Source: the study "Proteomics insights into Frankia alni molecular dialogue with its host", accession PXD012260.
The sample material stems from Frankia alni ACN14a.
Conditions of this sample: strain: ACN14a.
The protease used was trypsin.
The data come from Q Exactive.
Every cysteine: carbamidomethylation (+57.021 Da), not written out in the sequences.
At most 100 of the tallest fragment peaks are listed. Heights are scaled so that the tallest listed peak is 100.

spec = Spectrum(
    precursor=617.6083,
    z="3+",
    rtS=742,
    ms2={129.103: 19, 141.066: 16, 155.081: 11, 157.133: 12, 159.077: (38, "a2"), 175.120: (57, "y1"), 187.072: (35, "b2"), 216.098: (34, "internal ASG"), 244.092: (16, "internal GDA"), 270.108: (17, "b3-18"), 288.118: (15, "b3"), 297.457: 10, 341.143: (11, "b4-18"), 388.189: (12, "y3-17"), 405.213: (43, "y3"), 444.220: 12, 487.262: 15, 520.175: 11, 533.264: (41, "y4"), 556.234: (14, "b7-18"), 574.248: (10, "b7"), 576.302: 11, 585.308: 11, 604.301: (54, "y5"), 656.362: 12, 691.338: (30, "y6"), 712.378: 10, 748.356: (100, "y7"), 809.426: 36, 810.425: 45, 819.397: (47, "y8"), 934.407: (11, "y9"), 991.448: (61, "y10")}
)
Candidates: {"GETASGASAQGDAGSAQTER": "99%"}
Mods: none; Monoisotopic mass: 1849.8038 Da; Explained intensity: 74%; Protein match: Large ribosomal subunit protein uL15 (rplO, Q0RRQ2); Species: Frankia alni; Measured neutral mass: 1849.803 Da